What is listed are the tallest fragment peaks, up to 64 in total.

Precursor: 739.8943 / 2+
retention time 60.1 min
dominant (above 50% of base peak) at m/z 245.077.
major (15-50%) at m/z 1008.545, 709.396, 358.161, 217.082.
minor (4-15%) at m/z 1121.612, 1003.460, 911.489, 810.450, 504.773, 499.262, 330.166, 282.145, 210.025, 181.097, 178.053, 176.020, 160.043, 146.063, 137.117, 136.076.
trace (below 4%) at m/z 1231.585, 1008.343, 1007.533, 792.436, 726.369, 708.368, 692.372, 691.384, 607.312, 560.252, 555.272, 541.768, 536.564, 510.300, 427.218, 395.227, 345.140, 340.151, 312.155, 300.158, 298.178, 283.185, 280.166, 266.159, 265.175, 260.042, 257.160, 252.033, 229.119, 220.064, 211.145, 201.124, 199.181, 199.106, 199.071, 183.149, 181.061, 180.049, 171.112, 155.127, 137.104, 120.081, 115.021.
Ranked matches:
#1 DEILPTTPISEQK[Label:13C(6)15N(2)] | 0.99
Mods: a heavy SILAC label on K13; Formula: C58[13C]6H107N13[15N]2O24; Calculated monoisotopic mass: 1477.7755 Da; Precursor mass error: -1.0 ppm; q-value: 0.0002; Protein: Small ribosomal subunit protein uS3 (RPS3, P23396); Location: 215-227; Protein's organism: Homo sapiens; Order not fixed by the main ion series: D1-E2, P8-I9, S10-E11
Annotation: 137.117 y1-H2O | 155.127 y1 | 171.112 int. PT-CO | 181.097 int. PT-H2O | 183.149 int. LP-CO | 199.106 int. PT | 201.124 int. IS | 211.145 int. LP | 217.082 a2 | 245.077 b2 | 265.175 y2-H2O | 266.159 y2-NH3 | 280.166 int. PIS-H2O | 283.185 y2 | 298.178 int. PIS | 330.166 a3 | 340.151 b3-H2O | 345.140 int. SEQ | 358.161 b3 | 427.218 int. PISE | 499.262 y4 | 504.773 y9^2 | 691.384 y6-H2O | 692.372 y6-NH3 | 709.396 y6 | 792.436 y7-H2O | 810.450 y7 | 911.489 y8 | 1008.545 y9

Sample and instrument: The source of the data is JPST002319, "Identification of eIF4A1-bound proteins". Species sampled: Homo sapiens. enzyme=trypsin. Mass spectrometer used: Q Exactive.